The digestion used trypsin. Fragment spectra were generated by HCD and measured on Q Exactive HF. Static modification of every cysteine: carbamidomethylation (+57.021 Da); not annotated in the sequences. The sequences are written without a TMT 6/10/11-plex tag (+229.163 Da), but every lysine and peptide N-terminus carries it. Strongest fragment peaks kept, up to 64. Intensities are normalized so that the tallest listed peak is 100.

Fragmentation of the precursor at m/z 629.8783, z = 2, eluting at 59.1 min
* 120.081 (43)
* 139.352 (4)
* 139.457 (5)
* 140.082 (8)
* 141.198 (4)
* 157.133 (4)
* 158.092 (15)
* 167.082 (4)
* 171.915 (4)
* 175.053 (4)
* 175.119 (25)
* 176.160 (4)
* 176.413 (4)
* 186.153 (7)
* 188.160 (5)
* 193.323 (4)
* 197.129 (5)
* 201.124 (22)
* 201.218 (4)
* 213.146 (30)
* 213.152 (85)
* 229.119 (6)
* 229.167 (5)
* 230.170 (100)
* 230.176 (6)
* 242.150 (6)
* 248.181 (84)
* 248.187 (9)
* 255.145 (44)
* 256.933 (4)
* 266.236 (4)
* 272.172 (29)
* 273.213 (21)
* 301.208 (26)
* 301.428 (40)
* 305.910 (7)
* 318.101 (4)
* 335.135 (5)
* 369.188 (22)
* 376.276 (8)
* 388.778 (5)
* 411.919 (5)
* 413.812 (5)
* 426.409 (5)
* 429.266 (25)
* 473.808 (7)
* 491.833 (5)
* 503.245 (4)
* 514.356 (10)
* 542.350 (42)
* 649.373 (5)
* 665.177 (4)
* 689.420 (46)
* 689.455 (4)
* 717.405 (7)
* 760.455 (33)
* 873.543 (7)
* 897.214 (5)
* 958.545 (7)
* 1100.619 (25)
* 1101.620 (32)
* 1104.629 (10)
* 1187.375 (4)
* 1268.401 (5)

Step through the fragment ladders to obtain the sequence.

Taking the precursor at m/z 629.8783 with its charge of 2+, we get a neutral mass of 1257.742 Da.

y series, read from the C-terminus, starting from water plus a proton (19.018):
y1 175.119: +156.101 = R
y2 272.172: +97.053 = P
y? 717.405: +445.233 = a stretch that the mass alone does not identify
y? 958.545: +241.140 = tentatively L/I + Q, order unknown
From the final y ion to the whole peptide (MH+): 300.20 = A with the terminal +229.16

We read the b series from the N-terminus, starting from a proton (1.007):
b1 301.208: +300.201 = A with the terminal +229.16
b2 429.266: +128.058 = Q
b3 542.350: +113.084 = L/I
b4 689.420: +147.070 = F
b5 760.455: +71.035 = A
b6 873.543: +113.088 = L/I
From: last b ion; to: whole peptide (MH+ - H2O); difference: 367.20 = a stretch that the mass alone does not identify

From b 873.543, y 272.172 and the neutral mass: 114.04 = N

The peptide AQLFALNPR is the match, with a theoretical mass of 1257.740 Da. Telling L from I takes more than these masses.

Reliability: near certain, 99%
Fragment annotation:
- y1, 175.119
- y2, 272.172
- y6, 717.405
- y8, 958.545
- b1, 301.208
- b2, 429.266
- b3, 542.350
- b4, 689.420
- b5, 760.455
- b6, 873.543
- y1-NH3, 158.092
- y2-NH3, 255.145
- y3-NH3, 369.188
- a1, 273.213
- a3, 514.356
- imm(F), 120.081
- intact tag, 230.170